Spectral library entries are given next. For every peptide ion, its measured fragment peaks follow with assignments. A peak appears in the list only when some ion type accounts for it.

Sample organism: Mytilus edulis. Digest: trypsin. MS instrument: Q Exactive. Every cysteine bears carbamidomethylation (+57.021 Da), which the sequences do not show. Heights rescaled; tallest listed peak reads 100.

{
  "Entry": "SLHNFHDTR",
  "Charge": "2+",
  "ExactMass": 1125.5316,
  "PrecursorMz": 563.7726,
  "mz": [86.097,87.056,88.039,110.071,112.087,120.081,158.092,173.128,175.119,201.124,224.114,251.150,252.109,253.092,259.140,276.166,285.132,320.172,338.182,391.193,399.177,400.164,452.225,455.203,463.714,514.205,528.250,536.237,599.293,675.319,789.363,834.350,851.384,926.420],
  "RelativeIntensity": [7,4,2,76,2,2,4,22,14,2,2,2,15,5,5,100,2,14,19,5,6,2,9,2,17,4,10,2,4,21,45,2,8,15],
  "assignment": ["imm L/I","imm N","imm D","imm H","imm R-17","imm F","y1-17","a2","y1","b2","int HN-28","int LH","int HN","int HD","y2-17","y2","int FH","b3-18","b3","y3","int HNF","int FHD","b4","y7-17(2+)","y7(2+)","int NFHD","y4","int HNFH","b5","y5","y6","b7-17","b7","y7"]
}
Probability: 99%

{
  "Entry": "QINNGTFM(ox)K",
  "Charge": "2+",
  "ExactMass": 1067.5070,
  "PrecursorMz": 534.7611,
  "mz": [74.060,84.045,84.081,86.097,87.056,101.071,120.081,129.102,130.086,147.113,214.155,224.139,225.123,230.149,242.147,294.147,338.179,339.166,377.218,441.216,525.752,542.257,599.284,610.293,649.329,713.326,763.372,810.334,827.374],
  "RelativeIntensity": [11,72,91,85,37,32,57,100,44,60,96,27,16,33,13,48,12,14,23,30,24,9,29,18,20,24,56,11,33],
  "assignment": ["imm T","imm Q-17","imm K-17","imm L/I","imm N","a1","imm F","y1-18","y1-17","y1","a2","b2-18","b2-17","y2-64","b2","y2","b3-18","b3-17","y3-64","y3","parent-18(2+)","y4","y5","b6-18","y6-64","y6","y7-64","y7-17","y7"]
}
Probability: 99%

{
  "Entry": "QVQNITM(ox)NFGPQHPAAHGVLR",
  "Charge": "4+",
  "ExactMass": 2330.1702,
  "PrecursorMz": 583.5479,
  "mz": [169.096,175.118,200.138,211.106,215.138,226.117,228.133,243.107,338.180,339.163,363.173,410.741,420.196,444.292,452.223,453.211,479.269,566.291,581.350,591.824,592.324,620.336,652.390,666.348,693.867,723.422,742.372,750.886,820.474,824.404,957.534],
  "RelativeIntensity": [5,8,15,6,3,6,5,5,5,9,4,17,5,11,10,6,8,6,5,6,7,20,10,5,8,11,5,7,100,5,17],
  "assignment": ["int PA","y1","a2","b2-17","int IT","int PQ","b2","int QN","b3-18","b3-17","int PQH","y8(2+)","int GPQH","y4","b4-18","b4-17","y9(2+)","b5-17","y5","y11(2+)","y11(2+) iso1","y12(2+)","y6","b6-18","y13(2+)","y7","y14-17(2+)","y14(2+)","y8","y15(2+)","y9"]
}
Probability: 99%

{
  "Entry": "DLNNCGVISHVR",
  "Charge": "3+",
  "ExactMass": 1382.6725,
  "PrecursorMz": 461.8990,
  "mz": [110.071,133.043,175.119,201.123,218.059,225.097,229.092,229.118,270.183,274.187,275.081,317.126,411.246,498.278,594.336,611.361,710.427,767.451,927.481],
  "RelativeIntensity": [14,5,21,100,5,6,8,8,6,9,4,6,12,52,5,60,11,39,16],
  "assignment": ["imm H","imm C(cam)","y1","a2","int CG","int SH","int NN","b2","int GVI","y2","int NC","int CGV","y3","y4","y5-17","y5","y6","y7","y8"]
}
Probability: 99%